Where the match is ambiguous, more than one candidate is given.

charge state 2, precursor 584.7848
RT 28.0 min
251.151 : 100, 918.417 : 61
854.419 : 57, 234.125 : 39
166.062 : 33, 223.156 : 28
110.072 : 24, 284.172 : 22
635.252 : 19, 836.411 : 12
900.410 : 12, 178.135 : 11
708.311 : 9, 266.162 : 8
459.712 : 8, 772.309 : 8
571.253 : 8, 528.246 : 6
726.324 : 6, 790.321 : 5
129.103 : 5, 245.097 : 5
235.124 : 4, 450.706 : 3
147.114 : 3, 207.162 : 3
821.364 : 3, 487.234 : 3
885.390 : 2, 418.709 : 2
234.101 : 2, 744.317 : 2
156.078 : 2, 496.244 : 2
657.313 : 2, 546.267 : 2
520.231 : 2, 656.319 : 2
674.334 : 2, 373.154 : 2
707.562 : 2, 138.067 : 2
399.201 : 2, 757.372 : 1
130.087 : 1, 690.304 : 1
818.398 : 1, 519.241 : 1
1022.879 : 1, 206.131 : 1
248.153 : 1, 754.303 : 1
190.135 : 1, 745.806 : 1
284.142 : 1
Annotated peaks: 147.114 = y(1) | 284.172 = y(2) | 399.201 = y(3) | 546.267 = y(4) | 674.334 = y(5) | 821.364 = y(6) | 918.417 = y(7) | 459.712 = y(7)++ | 528.246 = y(8)++ | 251.151 = b(2) | 885.390 = b(7) | 129.103 = y(1)-H2O | 130.087 = y(1)-NH3 | 266.162 = y(2)-H2O | 656.319 = y(5)-H2O | 854.419 = y(7)-CH4SO | 900.410 = y(7)-H2O | 450.706 = y(7)-H2O++ | 496.244 = y(8)-CH4SO++ | 519.241 = y(8)-H2O++ | 223.156 = a(2) | 245.097 = int(PM(+15.99)) | 373.154 = int(PM(+15.99)Q) | 635.252 = int(PM(+15.99)QFD) | 772.309 = int(PM(+15.99)QFDH) | 110.072 = Imm-H
Ranked matches:
* LHPM(+15.99)QFDHK (0.99)
Calculated mass: 1167.5495 Da | Precursor mass error: +4.7 ppm | Explained intensity: 71% | From protein: Mediator of RNA polymerase II transcription subunit 7 (MED7, O43513) | Position in protein: 67-75 | Species: Homo sapiens | Observed mass: 1167.555 Da

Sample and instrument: The biological material was derived from Homo sapiens. Protease: trypsin. How were the ions fragmented? By HCD.